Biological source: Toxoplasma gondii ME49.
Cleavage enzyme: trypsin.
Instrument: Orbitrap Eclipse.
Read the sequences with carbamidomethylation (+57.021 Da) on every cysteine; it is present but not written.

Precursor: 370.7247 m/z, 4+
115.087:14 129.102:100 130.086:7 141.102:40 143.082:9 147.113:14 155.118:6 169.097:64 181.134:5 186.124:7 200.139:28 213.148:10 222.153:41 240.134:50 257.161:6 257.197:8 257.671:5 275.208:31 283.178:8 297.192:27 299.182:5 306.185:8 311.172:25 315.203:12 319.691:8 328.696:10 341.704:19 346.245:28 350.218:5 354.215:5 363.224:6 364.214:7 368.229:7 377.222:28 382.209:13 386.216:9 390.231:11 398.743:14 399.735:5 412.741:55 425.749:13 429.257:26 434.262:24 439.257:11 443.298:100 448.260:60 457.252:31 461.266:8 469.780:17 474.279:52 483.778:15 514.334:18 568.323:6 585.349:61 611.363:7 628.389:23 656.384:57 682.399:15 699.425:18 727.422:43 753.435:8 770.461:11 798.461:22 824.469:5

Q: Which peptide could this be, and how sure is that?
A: RAASAKPAAAAAPAKK
Estimated confidence: 99%

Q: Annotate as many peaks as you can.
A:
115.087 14 int. AA-CO
129.102 100 y1-H2O
130.086 7 y1-NH3
141.102 40 int. PA-CO
143.082 9 int. AA
147.113 14 y1
155.118 6 ?
169.097 64 int. PA
181.134 5 ?
186.124 7 ?
200.139 28 int. AK
213.148 10 ?
222.153 41 y4^2+
240.134 50 int. PAA
257.161 6 ?
257.197 8 y2-H2O
257.671 5 y5^2+
275.208 31 y2
283.178 8 ?
297.192 27 int. AKP
299.182 5 b3
306.185 8 ?
311.172 25 int. PAAA
315.203 12 ?
319.691 8 ?
328.696 10 ?
341.704 19 b7^2+
346.245 28 y3
350.218 5 ?
354.215 5 ?
363.224 6 ?
364.214 7 ?
368.229 7 int. AKPA
377.222 28 b8^2+
382.209 13 int. PAAAA
386.216 9 b4
390.231 11 ?
398.743 14 ?
399.735 5 ?
412.741 55 b9^2+
425.749 13 ?
429.257 26 a5
434.262 24 ?
439.257 11 b10-H2O^2+
443.298 100 y4
448.260 60 b10^2+
457.252 31 b5
461.266 8 ?
469.780 17 ?
474.279 52 ?
483.778 15 b11^2+
514.334 18 y5
568.323 6 b6-NH3
585.349 61 b6
611.363 7 ?
628.389 23 ?
656.384 57 ?
682.399 15 b7
699.425 18 ?
727.422 43 ?
753.435 8 b8
770.461 11 ?
798.461 22 ?
824.469 5 b9

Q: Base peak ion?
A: What appears at m/z 443.298 is y4, namely the last 4 residues (PAKK), charge 1+.

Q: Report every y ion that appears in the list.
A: y1, y2, y3, y4 and y5.

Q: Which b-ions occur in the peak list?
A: b3, b4, b5, b6, b7, b8, b9, b10 and b11.

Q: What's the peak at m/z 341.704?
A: That peak, m/z 341.704, is b7^2+: the first 7 residues (RAASAKP), charge 2+.